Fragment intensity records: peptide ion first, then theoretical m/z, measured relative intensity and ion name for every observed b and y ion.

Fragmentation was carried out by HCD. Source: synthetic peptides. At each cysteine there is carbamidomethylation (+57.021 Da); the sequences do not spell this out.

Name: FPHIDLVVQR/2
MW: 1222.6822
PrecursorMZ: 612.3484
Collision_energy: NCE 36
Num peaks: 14
175.119 18 y1
245.128 5 b2
303.178 3 y2
382.187 14 b3
402.246 7 y3
490.288 51 y8 2+
495.271 6 b4
501.314 10 y4
538.814 14 y9 2+
614.398 40 y5
729.425 100 y6
842.509 78 y7
979.568 34 y8
1076.621 3 y9

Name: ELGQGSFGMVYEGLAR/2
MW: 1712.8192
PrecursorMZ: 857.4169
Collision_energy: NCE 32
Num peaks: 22
175.119 10 y1
243.134 9 b2
246.156 9 y2
300.155 3 b3
359.240 2 y3
416.262 32 y4
428.214 2 b4
485.235 2 b5
545.304 17 y5
572.267 2 b6
708.367 56 y6
719.336 2 b7
736.354 1 y14 2+
807.436 42 y7
907.398 1 b9
938.476 23 y8
995.498 100 y9
1142.566 57 y10
1229.598 37 y11
1286.620 85 y12
1414.678 4 y13
1471.700 18 y14

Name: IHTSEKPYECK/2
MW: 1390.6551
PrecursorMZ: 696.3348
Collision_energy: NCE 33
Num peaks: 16
147.113 5 y1
251.150 63 b2
307.143 26 y2
352.198 13 b3
436.186 7 y3
568.273 5 b5
571.263 5 y9 2+
599.249 3 y4
623.282 5 b10 2+
639.793 30 y10 2+
696.302 100 y5
824.397 5 y6
953.440 4 y7
1040.472 19 y8
1085.526 5 b9
1141.519 54 y9

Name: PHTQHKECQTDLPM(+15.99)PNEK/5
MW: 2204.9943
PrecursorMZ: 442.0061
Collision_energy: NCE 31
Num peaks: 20
147.113 12 y1
235.119 29 b2
244.129 7 y4 2+
276.155 11 y2
336.167 3 b3
365.193 2 b6 2+
366.173 7 y6 2+
390.198 17 y3
454.867 65 b11 3+
464.225 4 b4
487.251 92 y4
492.561 11 b12 3+
509.730 4 b8 2+
573.759 7 b9 2+
601.284 5 b5
606.275 2 b15 3+
634.286 10 y5
681.796 100 b11 2+
731.339 2 y6
738.338 7 b12 2+

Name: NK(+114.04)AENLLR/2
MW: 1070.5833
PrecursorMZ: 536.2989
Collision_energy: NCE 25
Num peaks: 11
175.119 12 y1
288.203 8 y2
357.188 40 b2
401.287 3 y3
428.225 9 b3
479.277 44 y7 2+
515.330 10 y4
644.373 25 y5
715.410 100 y6
784.395 3 b6
897.479 4 b7

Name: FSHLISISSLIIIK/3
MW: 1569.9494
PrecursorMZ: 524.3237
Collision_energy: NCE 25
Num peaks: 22
147.113 11 y1
260.197 6 y2
343.187 5 b6 2+
343.744 4 y6 2+
372.167 3 b3
373.281 9 y3
387.260 9 y7 2+
399.729 3 b7 2+
443.245 5 b8 2+
485.251 10 b4
486.365 19 y4
598.335 7 b5
599.449 18 y5
685.367 100 b6
686.481 35 y6
773.513 77 y7
798.451 8 b7
885.483 3 b8
886.597 3 y8
972.515 3 b9
973.629 4 y9
1085.599 3 b10

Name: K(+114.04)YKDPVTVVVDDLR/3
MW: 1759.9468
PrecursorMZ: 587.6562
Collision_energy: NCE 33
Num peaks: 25
136.074 4 immonium Y
175.119 8 y1
288.203 63 y2
309.166 2 y5 2+
358.701 2 y6 2+
373.695 6 b5 2+
403.230 16 y3
406.208 2 b2
423.229 8 b6 2+
473.753 11 b7 2+
518.257 35 y4
523.287 6 b8 2+
534.303 5 b3
617.325 94 y5
649.330 29 b4
716.394 100 y6
737.383 3 b12 2+
746.383 5 b5
815.462 35 y7
845.452 29 b6
916.510 64 y8
946.499 22 b7
1015.578 1 y9
1045.568 18 b8
1144.636 3 b9

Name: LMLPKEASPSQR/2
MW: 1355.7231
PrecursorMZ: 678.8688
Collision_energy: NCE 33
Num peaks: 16
175.119 7 y1
245.132 64 b2
358.216 5 b3
390.210 1 y3
451.738 20 y8 2+
487.262 14 y4
500.265 100 y9 2+
556.807 28 y10 2+
574.294 14 y5
622.327 7 y11 2+
645.331 30 y6
712.406 2 b6
774.374 48 y7
902.469 17 y8
999.522 87 y9
1112.606 9 y10

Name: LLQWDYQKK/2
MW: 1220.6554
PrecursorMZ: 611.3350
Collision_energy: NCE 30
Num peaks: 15
147.113 13 y1
227.175 38 b2
275.208 14 y2
355.234 26 b3
403.266 6 y3
434.222 1 y6 2+
498.251 43 y7 2+
541.313 3 b4
554.793 43 y8 2+
566.330 25 y4
656.340 3 b5
681.357 34 y5
867.436 100 y6
995.495 68 y7
1108.579 9 y8